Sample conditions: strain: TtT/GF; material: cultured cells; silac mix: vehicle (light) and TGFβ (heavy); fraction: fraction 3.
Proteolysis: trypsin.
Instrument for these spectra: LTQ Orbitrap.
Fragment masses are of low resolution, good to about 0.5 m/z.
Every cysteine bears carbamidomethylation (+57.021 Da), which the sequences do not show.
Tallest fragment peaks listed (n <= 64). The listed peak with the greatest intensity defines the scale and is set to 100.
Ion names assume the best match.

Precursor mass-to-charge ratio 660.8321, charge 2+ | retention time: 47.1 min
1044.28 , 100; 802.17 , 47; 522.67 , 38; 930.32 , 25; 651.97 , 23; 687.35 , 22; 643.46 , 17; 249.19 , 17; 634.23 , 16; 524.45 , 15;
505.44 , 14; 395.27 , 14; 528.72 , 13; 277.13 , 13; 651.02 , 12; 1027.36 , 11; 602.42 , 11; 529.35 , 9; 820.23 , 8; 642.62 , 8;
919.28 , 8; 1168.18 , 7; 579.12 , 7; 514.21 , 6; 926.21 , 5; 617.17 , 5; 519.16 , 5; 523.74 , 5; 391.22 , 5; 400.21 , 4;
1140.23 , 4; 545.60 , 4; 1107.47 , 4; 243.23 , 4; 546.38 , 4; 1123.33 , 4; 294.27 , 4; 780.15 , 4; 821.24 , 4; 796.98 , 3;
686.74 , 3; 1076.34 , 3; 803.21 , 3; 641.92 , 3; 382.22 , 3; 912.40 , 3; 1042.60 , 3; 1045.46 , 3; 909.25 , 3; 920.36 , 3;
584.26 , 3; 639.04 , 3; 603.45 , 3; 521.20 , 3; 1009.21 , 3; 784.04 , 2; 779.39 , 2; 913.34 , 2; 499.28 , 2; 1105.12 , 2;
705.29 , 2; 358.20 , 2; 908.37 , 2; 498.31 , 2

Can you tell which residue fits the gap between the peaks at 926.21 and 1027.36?
A residue mass of 101.05, that of threonine (T), matches the observed gap of 101.15.

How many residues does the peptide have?
Number of residues: 10.

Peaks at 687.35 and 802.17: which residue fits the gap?
With a residue mass of 115.03, aspartate (D) matches the gap of 114.82.

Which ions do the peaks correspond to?
ion	m/z
y(2) +LR[Label:13C(6)]	294.27
y(3) +T	395.27
y(4) +E	524.45
y(5) +Y	687.35
y(6) +D	802.17
y(7) +Q	930.32
y(8) +N	1044.28
y(8)^2	522.67
b(2) +YL	277.13
b(3) +N	391.22
b(4) +Q	519.16
b(5) +D	634.23
b(7) +YE	926.21
b(8) +T	1027.36
y(7)-H2O	912.40
b(5)-NH3	617.17
b(6)-H2O	779.39
b(6)-NH3	780.15
b(7)-H2O	908.37
b(7)-NH3	909.25
b(9)-NH3	1123.33
a(2)	249.19
p-H2O^2	651.97
y(6) M+1	803.21
y(8) M+1	1045.46

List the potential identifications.
#1 YLNQDYETLR[Label:13C(6)]	99%

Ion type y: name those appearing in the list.
y2, y3, y4, y5, y6, y7 and y8.

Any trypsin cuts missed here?
No, none.